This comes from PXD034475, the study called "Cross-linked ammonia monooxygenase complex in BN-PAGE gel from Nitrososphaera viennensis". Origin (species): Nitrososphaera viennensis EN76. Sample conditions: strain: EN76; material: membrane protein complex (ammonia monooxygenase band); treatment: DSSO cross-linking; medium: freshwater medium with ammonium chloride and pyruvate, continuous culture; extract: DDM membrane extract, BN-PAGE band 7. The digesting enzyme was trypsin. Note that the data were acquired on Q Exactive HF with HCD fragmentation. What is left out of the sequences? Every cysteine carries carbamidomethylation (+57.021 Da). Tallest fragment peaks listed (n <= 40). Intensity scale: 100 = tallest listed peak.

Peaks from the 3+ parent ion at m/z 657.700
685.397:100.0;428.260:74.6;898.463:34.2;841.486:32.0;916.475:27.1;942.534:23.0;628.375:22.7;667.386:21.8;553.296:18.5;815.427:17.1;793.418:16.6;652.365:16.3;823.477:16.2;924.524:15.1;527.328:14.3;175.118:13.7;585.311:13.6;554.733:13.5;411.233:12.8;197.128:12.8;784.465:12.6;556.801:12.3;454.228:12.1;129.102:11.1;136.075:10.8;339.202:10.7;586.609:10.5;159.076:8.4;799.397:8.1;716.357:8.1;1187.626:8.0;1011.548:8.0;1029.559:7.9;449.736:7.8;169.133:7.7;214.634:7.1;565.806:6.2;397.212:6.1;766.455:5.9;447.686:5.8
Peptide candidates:
* VPIQDVYTITGVGTVPVGR: firm
Modifications: none
Formula: C89H147N23O27
Share of listed intensity explained: 84%
Bonds covered: 13 of 18
Protein's organism: Nitrososphaera viennensis
Observed mass: 1970.078 Da
Stretches of unproven order: V1-P2, I3-D5, P16-G18
What each peak is: 175.118 -> y1+ +R; 428.260 -> y4+ +PVG; 214.634 -> y4++; 527.328 -> y5+ +V; 628.375 -> y6+ +T; 685.397 -> y7+ +G; 784.465 -> y8+ +V; 841.486 -> y9+ +G; 942.534 -> y10+ +T; 197.128 -> b2+ +VP; 553.296 -> b5+ +IQD; 652.365 -> b6+ +V; 815.427 -> b7+ +Y; 916.475 -> b8+ +T; 1029.559 -> b9+ +I; 1187.626 -> b11+ +TG; 411.233 -> y4-NH3+; 667.386 -> y7-H2O+; 766.455 -> y8-H2O+; 823.477 -> y9-H2O+; 924.524 -> y10-H2O+; 898.463 -> b8-H2O+; 1011.548 -> b9-H2O+; 169.133 -> a2+; 159.076 -> TG internal; 339.202 -> PIQ internal; 454.228 -> PIQD internal; 716.357 -> PIQDVY internal; 136.075 -> Imm-Y